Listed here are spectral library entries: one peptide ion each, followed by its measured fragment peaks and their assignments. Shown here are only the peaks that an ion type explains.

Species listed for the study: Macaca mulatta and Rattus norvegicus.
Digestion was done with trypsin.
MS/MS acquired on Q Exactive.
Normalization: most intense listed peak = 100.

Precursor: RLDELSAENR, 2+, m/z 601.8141
	84.045/31 = imm. E-18
	86.097/100 = imm. L/I
	102.055/30 = imm. E
	112.087/19 = imm. R-17
	157.108/11 = y1-18
	175.119/62 = y1
	272.133/10 = y2-17
	289.162/38 = y2
	385.218/28 = b3
	486.269/10 = a4
	514.264/11 = b4
	592.798/15 = p-18^2
	593.297/58 = p-17^2
	689.356/11 = y6
	785.413/11 = b7
	818.397/19 = y7
	886.456/14 = a8
	914.454/29 = b8
	933.430/11 = y8
	1046.502/13 = y9
Assignment confidence: 90%